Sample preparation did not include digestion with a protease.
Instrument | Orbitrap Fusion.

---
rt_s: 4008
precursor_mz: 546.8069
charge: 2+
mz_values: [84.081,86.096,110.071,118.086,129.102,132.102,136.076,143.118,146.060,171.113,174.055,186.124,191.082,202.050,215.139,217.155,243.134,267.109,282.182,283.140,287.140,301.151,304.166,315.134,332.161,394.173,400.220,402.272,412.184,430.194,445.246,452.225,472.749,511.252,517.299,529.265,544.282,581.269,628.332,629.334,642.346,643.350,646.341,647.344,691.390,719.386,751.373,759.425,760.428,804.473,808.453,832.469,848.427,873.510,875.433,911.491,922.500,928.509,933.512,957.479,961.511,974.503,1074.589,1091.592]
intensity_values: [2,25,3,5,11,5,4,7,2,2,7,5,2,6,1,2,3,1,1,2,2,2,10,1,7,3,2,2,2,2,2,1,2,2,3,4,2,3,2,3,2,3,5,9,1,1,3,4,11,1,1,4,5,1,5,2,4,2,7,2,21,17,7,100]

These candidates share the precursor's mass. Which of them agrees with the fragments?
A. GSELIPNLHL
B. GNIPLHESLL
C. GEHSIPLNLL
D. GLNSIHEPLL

GLNSIHEPLL, candidate D. Matches among the b and y ions: 2 for A, 4 for B, 3 for C and 7 for D.

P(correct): 99%
Assigned peaks: 86.096 = imm. L/I | 110.071 = imm. H | 132.102 = y(1) | 143.118 = a(2) | 171.113 = b(2) | 452.225 = internal-NSIH | 472.749 = b(9)-17^2 | 751.373 = b(7) | 808.453 = y(7) | 848.427 = b(8) | 922.500 = y(8) | 933.512 = a(9) | 961.511 = b(9)